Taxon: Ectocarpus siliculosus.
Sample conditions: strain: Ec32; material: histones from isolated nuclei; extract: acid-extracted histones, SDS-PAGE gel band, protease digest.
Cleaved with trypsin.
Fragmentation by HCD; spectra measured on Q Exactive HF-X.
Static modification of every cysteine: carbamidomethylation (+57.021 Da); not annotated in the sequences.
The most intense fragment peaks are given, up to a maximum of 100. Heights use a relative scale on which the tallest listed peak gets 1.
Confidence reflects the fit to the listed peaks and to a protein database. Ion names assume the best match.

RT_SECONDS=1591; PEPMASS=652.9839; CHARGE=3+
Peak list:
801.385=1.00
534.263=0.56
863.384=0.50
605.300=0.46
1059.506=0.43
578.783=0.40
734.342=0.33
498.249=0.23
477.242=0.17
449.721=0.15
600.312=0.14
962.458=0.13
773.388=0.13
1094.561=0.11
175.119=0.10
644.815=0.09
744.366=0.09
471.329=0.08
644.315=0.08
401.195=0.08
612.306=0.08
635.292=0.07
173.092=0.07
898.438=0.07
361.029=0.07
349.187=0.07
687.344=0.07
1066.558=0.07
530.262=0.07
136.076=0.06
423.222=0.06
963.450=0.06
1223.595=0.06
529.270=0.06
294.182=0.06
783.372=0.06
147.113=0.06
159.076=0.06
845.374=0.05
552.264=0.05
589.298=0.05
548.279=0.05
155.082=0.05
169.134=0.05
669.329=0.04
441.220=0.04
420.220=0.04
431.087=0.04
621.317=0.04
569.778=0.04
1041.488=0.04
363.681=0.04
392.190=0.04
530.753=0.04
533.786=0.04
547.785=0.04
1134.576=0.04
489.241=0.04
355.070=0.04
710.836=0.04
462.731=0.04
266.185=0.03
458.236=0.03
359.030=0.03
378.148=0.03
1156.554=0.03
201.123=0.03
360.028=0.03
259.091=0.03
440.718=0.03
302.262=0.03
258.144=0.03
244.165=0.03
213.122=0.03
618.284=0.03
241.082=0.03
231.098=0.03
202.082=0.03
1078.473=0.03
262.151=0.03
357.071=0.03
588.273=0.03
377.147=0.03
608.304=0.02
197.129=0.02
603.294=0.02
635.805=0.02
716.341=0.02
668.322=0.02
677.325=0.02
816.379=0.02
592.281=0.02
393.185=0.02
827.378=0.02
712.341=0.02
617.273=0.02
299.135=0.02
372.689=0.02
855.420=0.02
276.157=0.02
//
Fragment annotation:
- y1 +R, 175.12
- y2 +S, 262.15
- y3 +S, 349.19
- y4 +A, 420.22
- y5 +G, 477.24
- y6 +G, 534.26
- y7 +A, 605.30
- y8 +E, 734.34
- y9 +E, 863.38
- y10 +V, 962.46
- y11 +P, 1059.51
- y11++, 530.26
- y12 +P, 1156.55
- y12++, 578.78
- y14++ +GG, 635.81
- b4, 458.24
- b5 +A, 529.27
- b6 +A, 600.31
- b7 +S, 687.34
- b8 +G, 744.37
- b8++, 372.69
- b9 +G, 801.39
- b9++, 401.20
- b10 +P, 898.44
- b10++, 449.72
- b11++ +P, 498.25
- b12 +V, 1094.56
- b12++, 547.79
- b13 +E, 1223.60
- b13++, 612.31
- b15++ +EA, 712.34
- y7-NH3, 588.27
- y8-H2O, 716.34
- y9-H2O, 845.37
- y11-H2O, 1041.49
- y12-H2O++, 569.78
- b7-H2O, 669.33
- b8-H2O++, 363.68
- b9-H2O, 783.37
- b9-H2O++, 392.19
- b10-H2O++, 440.72
- b11-H2O++, 489.24
- b13-H2O++, 603.29
- b14-NH3++, 668.32
- a9, 773.39
- a12, 1066.56
- internal GP, 155.08
- internal AS, 159.08
- internal PV-CO, 169.13
- internal PV, 197.13
- internal SGG, 202.08
- internal TE, 231.10
- internal EE-H2O, 241.08
- internal EE, 259.09
- internal PPV, 294.18
- internal SGGP, 299.14
- internal PPVE, 423.22
- internal PPVEE, 552.26
Leading candidate: ARTEAASGGPPVEEAGGASSR (confident)
Theoretical neutral mass: 1955.9297 Da | Mass error: +0.1 ppm | Share of listed intensity explained: 80% | Bond coverage: 17 of 20 | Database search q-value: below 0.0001